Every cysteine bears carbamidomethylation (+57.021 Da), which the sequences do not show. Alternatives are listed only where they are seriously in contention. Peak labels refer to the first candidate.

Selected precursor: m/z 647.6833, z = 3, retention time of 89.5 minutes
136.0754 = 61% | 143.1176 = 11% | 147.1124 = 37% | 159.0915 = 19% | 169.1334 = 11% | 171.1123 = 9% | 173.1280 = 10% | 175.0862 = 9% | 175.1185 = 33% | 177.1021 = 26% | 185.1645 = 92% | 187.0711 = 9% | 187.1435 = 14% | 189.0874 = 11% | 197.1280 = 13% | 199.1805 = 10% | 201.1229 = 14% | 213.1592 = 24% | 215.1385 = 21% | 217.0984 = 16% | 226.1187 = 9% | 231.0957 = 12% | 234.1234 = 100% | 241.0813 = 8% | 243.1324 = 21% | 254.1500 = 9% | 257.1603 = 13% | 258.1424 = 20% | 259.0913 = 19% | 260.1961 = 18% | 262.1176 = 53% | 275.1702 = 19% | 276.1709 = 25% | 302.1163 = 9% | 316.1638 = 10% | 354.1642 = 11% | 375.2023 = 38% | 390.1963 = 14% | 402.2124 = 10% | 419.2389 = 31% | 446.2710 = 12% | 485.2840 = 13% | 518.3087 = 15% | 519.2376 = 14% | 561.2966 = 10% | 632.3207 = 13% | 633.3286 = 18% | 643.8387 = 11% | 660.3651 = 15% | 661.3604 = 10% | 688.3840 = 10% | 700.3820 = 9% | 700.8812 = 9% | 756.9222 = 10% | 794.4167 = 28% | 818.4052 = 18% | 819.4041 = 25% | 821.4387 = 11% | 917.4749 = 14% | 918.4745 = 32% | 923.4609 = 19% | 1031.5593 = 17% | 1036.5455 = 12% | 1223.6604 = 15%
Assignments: y1 = 147.11, a2 = 185.16, b2 = 213.16, y2 = 260.20, y6 = 688.38, y11 = 1223.66
ID: VISTMSVGIDHLALDEIK (confidence 90%)
Modifications: none | Molecular formula: C85H145N21O28S | Organism: Homo sapiens | Stretches of unproven order: V1-I2, S3-V7, G8-L12, A13-E16

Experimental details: The biological source of the sample is Homo sapiens. Sample details: strain: UM-UC-3; material: cultured cells; genotype: empty vector control; health: urothelial carcinoma; medium: DMEM GlutaMAX with 10% fetal calf serum. Cleaved with trypsin. Recorded with HCD fragmentation (instrument: Q Exactive).